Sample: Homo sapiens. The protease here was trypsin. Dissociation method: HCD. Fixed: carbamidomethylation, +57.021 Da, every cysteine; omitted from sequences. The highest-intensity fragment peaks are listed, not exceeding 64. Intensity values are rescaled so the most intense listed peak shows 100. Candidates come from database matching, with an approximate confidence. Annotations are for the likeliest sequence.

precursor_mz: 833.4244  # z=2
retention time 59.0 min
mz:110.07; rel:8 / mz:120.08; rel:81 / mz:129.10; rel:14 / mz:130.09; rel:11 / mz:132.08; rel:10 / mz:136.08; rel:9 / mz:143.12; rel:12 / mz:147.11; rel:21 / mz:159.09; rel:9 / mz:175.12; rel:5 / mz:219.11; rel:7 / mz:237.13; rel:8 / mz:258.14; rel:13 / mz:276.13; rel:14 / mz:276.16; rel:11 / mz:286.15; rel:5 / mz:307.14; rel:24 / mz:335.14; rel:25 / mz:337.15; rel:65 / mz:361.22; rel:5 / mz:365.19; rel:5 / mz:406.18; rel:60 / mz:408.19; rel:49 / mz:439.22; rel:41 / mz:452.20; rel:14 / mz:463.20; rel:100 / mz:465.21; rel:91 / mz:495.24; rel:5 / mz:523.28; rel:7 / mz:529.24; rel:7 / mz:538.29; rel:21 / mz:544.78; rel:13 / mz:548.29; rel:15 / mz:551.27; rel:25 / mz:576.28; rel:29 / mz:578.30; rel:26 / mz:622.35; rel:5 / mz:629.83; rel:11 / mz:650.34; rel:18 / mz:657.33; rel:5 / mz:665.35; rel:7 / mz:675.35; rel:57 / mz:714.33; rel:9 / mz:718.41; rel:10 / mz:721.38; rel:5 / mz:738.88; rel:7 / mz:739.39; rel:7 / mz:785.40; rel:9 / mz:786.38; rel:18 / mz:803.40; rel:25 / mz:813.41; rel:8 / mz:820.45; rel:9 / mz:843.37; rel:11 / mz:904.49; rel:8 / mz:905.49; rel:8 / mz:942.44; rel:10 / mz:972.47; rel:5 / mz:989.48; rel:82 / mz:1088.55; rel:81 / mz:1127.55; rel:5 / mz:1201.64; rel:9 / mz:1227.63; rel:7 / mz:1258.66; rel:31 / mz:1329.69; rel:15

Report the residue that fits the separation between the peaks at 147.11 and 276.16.
Between the peaks lies a gap of 129.05, matching glutamate (E), for which the residue mass is 129.04.

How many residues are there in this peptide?
13 residues long.

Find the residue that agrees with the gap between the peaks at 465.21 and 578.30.
Between the peaks lies a gap of 113.09, matching leucine or isoleucine (L/I), for which the residue mass is 113.08.

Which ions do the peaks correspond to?
| m/z | ion |
|---|---|
| 110.07 | Imm-H |
| 120.08 | Imm-F |
| 129.10 | y1-H2O |
| 130.09 | y1-NH3 |
| 136.08 | Imm-Y |
| 147.11 | y1 |
| 159.09 | Imm-W |
| 219.11 | internal FA |
| 237.13 | internal HV |
| 258.14 | y2-H2O |
| 276.13 | internal FAG |
| 276.16 | y2 |
| 286.15 | internal VW |
| 337.15 | b2 |
| 365.19 | internal QHV |
| 408.19 | b3 |
| 439.22 | y3 |
| 452.20 | internal WQH |
| 465.21 | b4 |
| 495.24 | y7++ |
| 529.24 | internal HVYE |
| 538.29 | y4 |
| 544.78 | y8++ |
| 551.27 | internal VWQH |
| 578.30 | b5 |
| 629.83 | y10++ |
| 665.35 | y11++ |
| 675.35 | y5 |
| 738.88 | y12++ |
| 785.40 | y6-H2O |
| 786.38 | y6-NH3 |
| 803.40 | y6 |
| 989.48 | y7 |
| 1088.55 | y8 |
| 1201.64 | y9 |
| 1227.63 | b10 |
| 1258.66 | y10 |
| 1329.69 | y11 |

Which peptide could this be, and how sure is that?
(ac)-FFAGIVWQHVYEK, probability 0.99

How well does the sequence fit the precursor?
A theoretical m/z of 833.4248 puts the error at -0.5 ppm.

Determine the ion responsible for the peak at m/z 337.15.
Ion: b2. m/z: 337.15. Corresponds to the first 2 residues (FF), charge 1+.

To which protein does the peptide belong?
RAC-alpha serine/threonine-protein kinase (AKT1, P31749), residues 407 to 419.